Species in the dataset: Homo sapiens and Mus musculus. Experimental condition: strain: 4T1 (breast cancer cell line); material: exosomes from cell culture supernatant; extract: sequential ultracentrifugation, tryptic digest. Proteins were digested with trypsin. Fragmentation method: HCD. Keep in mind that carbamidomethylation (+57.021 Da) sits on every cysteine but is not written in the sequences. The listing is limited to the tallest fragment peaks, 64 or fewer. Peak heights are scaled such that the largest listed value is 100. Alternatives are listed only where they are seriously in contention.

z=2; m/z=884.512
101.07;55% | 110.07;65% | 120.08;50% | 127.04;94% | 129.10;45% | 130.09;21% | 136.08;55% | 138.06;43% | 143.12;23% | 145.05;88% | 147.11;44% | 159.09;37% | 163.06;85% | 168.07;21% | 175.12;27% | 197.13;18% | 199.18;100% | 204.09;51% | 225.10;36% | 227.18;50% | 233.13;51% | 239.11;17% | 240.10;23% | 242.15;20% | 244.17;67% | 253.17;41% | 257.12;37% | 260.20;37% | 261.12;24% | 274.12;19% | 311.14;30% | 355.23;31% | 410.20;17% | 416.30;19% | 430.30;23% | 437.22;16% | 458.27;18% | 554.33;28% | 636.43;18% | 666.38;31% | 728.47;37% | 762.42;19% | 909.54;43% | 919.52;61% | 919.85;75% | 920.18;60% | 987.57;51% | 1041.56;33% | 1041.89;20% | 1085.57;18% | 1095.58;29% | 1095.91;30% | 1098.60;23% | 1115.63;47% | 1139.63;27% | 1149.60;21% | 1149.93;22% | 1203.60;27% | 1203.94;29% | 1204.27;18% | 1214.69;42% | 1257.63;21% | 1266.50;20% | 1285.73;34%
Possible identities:
- IIQQAVQCVGQLAVLK (confidence 0.99)
Mods: only the fixed ones; Formula: C78H138N22O22S; Theoretical neutral mass: 1767.0077 Da; Matched intensity: 28%; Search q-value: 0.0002; Protein: Kinesin-like protein KIF14 (Kif14, L0N7N1); Protein positions: 1410-1425; Neutral mass: 1767.009 Da
Peak annotations:
| m/z | ion |
|---|---|
| 199.18 | a2 |
| 101.07 | imm. Q |
| 987.57 | y9 |
| 227.18 | b2 |
| 1115.63 | y10 |
| 129.10 | y1-H2O |
| 147.11 | y1 |
| 1214.69 | y11 |
| 260.20 | y2 |
| 728.47 | y7 |
| 1285.73 | y12 |
| 355.23 | b3 |
| 554.33 | b5 |
| 1098.60 | y10-NH3 |
| 430.30 | y4 |
| 130.09 | y1-NH3 |